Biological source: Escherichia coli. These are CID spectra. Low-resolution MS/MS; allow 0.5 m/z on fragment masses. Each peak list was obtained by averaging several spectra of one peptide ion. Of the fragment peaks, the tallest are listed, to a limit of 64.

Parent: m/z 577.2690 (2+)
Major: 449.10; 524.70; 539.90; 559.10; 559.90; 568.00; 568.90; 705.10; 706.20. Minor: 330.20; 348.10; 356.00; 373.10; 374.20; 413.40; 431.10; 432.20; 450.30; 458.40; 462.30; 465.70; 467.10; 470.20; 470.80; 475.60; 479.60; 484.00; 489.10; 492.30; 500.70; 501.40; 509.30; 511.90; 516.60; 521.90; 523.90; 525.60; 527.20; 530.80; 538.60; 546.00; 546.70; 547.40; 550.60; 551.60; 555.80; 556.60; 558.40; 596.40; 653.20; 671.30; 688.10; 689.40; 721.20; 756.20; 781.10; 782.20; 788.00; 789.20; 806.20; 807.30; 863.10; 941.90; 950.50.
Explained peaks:
348.10 y4
449.10 y5 +T
653.20 y7 +GF
373.10 b3 +VIC(+57.02)
705.10 b6 +QGF
806.20 b7 +T
950.50 b9 +GS
431.10 y5-H2O
789.20 b7-NH3
568.00 precursor-H2O++
432.20 y5-H2O isotope
450.30 y5 isotope
706.20 b6 isotope
807.30 b7 isotope
Top hit: VIC(+57.02)QGFTGSQG - near certain
Elemental formula: C48H76N14O17S
Monoisotopic mass: 1152.5234 Da
Explained intensity: 53%
Bonds covered: 5 of 10
Protein match: Succinate--CoA ligase [ADP-forming] subunit alpha (sucD, P0AGE9)
Residues whose order the peaks leave open: V1-C3, G5-F6, G8-S9, Q10-G11